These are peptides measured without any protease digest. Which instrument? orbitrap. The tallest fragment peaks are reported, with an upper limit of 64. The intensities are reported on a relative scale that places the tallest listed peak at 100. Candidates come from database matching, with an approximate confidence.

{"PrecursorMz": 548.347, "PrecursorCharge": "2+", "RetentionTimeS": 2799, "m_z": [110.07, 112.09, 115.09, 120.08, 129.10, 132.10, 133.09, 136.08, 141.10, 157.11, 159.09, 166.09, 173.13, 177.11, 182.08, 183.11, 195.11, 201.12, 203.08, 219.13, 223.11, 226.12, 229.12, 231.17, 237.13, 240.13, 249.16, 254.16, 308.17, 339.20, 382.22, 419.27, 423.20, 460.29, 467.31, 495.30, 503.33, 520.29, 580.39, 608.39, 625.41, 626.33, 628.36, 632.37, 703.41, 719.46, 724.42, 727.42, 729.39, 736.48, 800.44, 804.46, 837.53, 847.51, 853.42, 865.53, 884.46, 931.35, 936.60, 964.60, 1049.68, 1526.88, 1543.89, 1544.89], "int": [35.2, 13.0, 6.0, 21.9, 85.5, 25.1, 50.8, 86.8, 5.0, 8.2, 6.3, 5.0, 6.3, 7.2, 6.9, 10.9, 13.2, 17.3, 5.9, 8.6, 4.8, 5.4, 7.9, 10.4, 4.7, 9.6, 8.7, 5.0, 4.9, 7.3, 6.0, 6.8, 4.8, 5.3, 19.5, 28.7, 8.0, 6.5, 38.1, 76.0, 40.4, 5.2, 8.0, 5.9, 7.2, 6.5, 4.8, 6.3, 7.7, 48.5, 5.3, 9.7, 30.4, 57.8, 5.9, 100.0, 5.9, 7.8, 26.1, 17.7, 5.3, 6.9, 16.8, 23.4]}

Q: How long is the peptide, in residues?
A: 9 residues.

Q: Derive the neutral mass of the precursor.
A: (m/z − 1.00728) × 2 = 1094.679 Da.

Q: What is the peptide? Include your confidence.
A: RPQIIKEVL (prob. 99%)

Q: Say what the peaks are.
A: 112.09: imm. R-NH3, 132.10: y1, 231.17: y2, 237.13: b2-NH3, 254.16: b2, 339.20: int. PQI, 382.22: b3, 467.31: a4, 495.30: b4, 580.39: a5, 608.39: b5, 719.46: b6-NH3, 736.48: b6, 837.53: a7, 847.51: b7-H2O, 865.53: b7, 936.60: a8, 964.60: b8

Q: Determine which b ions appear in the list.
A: b2, b3, b4, b5, b6, b7 and b8.

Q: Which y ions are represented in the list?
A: y1 and y2.

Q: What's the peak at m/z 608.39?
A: m/z 608.39, ion b5, the first 5 residues (RPQII), charge 1+.

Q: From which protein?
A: Semaphorin-4A (SEMA4A, Q9H3S1), residues 561 to 569.